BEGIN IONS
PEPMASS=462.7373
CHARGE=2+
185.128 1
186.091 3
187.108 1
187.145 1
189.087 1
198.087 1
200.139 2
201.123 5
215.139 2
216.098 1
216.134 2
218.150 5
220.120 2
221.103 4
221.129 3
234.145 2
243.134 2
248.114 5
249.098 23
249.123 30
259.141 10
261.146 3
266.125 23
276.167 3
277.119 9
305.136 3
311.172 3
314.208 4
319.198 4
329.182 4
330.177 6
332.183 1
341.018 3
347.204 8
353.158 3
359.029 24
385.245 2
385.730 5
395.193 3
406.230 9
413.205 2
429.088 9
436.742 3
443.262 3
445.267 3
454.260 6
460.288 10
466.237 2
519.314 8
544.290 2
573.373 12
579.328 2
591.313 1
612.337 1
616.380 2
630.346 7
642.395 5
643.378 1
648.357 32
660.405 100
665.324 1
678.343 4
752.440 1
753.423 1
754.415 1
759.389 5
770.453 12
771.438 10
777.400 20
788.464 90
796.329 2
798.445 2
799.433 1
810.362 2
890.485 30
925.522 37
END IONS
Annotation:
- 218.150: y(2)
- 319.198: y(3)
- 406.230: y(4)
- 519.314: y(5)
- 648.357: y(6)
- 777.400: y(7)
- 277.119: b(2)
- 200.139: y(2)-H2O
- 201.123: y(2)-NH3
- 630.346: y(6)-H2O
- 759.389: y(7)-H2O
- 249.123: a(2)
Match: FEELSTAK 99%
PTMs: none; Monoisotopic mass: 923.4600 Da; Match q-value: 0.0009; Protein match: U3 small nucleolar RNA-associated protein 14 (UTP14, Q04500); Organism: Saccharomyces cerevisiae; Order taken from the database: A7-K8

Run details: organism=Saccharomyces cerevisiae. Conditions of this sample: material: affinity pull-down eluate. The proteins were cleaved with trypsin. MS/MS acquired on Orbitrap Fusion Lumos. Fragments with a clear isotope pattern were recalculated as singly charged ions.